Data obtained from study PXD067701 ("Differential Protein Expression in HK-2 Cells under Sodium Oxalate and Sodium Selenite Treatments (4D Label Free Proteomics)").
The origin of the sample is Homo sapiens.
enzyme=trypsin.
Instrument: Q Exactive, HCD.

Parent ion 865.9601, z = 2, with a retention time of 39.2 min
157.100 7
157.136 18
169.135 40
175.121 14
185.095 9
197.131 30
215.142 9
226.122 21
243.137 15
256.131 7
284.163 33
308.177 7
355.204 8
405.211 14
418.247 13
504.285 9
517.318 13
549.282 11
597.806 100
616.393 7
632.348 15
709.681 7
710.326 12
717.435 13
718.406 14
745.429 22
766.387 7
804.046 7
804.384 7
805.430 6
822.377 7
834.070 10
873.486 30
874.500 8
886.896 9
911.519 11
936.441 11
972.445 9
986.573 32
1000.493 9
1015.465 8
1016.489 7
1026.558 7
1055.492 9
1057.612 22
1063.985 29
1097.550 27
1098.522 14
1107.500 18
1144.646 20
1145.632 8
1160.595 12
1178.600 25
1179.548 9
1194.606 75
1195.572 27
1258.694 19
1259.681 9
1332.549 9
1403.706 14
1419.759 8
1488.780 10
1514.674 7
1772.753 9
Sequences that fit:
1. LETENSALQLQVTER - high, 99%
Modified residues: none; Formula: C72H123N21O28; Error: +12.1 ppm; Share of listed intensity explained: 22%; Bond coverage: 11 of 14; Cleavage: one end was not made by the enzyme
Interpreted peaks:
157.100 7 ?
157.136 18 ?
169.135 40 ?
175.121 14 y1
185.095 9 ?
197.131 30 ?
215.142 9 a2
226.122 21 ?
243.137 15 b2
256.131 7 ?
284.163 33 ?
308.177 7 ?
355.204 8 ?
405.211 14 y3
418.247 13 ?
504.285 9 y4
517.318 13 ?
549.282 11 ?
597.806 100 ?
616.393 7 ?
632.348 15 y5
709.681 7 ?
710.326 12 ?
717.435 13 ?
718.406 14 ?
745.429 22 y6
766.387 7 ?
804.046 7 ?
804.384 7 ?
805.430 6 ?
822.377 7 ?
834.070 10 ?
873.486 30 y7
874.500 8 ?
886.896 9 ?
911.519 11 ?
936.441 11 ?
972.445 9 ?
986.573 32 y8
1000.493 9 ?
1015.465 8 ?
1016.489 7 ?
1026.558 7 ?
1055.492 9 ?
1057.612 22 y9
1063.985 29 ?
1097.550 27 ?
1098.522 14 ?
1107.500 18 ?
1144.646 20 y10
1145.632 8 ?
1160.595 12 ?
1178.600 25 ?
1179.548 9 ?
1194.606 75 ?
1195.572 27 ?
1258.694 19 y11
1259.681 9 ?
1332.549 9 ?
1403.706 14 ?
1419.759 8 ?
1488.780 10 y13
1514.674 7 ?
1772.753 9 ?